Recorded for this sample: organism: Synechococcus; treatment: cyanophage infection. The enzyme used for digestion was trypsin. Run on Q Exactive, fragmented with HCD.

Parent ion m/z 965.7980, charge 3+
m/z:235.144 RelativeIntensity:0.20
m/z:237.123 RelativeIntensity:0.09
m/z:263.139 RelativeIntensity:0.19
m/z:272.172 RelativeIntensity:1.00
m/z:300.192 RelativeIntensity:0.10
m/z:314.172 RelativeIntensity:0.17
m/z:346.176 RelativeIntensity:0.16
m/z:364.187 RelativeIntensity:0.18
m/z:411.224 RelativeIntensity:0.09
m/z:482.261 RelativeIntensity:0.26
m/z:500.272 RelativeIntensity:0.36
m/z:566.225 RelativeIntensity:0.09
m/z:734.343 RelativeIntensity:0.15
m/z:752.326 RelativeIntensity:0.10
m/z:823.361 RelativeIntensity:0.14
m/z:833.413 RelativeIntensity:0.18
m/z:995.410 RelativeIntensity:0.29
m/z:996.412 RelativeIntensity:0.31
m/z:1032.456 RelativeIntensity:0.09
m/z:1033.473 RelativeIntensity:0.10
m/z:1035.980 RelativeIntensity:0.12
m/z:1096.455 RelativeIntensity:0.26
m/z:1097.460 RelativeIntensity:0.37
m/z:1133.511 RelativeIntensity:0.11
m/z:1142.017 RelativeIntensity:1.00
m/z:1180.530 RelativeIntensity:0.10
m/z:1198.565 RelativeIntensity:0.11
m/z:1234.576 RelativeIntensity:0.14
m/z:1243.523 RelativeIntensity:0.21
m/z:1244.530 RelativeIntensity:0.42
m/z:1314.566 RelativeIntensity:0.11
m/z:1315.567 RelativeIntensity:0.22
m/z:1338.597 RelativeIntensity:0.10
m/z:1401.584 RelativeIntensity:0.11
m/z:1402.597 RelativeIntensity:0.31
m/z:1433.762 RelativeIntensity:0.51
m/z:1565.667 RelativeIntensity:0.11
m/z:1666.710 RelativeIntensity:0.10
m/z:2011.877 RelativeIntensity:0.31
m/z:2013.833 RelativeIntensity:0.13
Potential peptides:
1) SVIEALPDGGSGLC(+57.02)C(+57.02)HLANSAGTLQDPR [low, 60%]
Ions assigned:
- y(2), 272.172
- y(22)²⁺, 1142.017
- b(5), 500.272
- b(5)-H2O, 482.261
- internal IEA, 314.172
- y(20)²⁺, 1035.980
- y(23)²⁺, 1198.565
- y(22)-NH3²⁺, 1133.511
- b(3), 300.192
- b(4)-H2O, 411.224
Likely also present: YVTYSAFTGDASVM(+15.99)EDR/2 at m/z 964.42, with b(2) 263.139, b(3) 364.187, y(4) 566.225, y(6) 752.326, y(7) 823.361, y(9) 995.410, y(10) 1096.455, y(11) 1243.523, y(12) 1314.566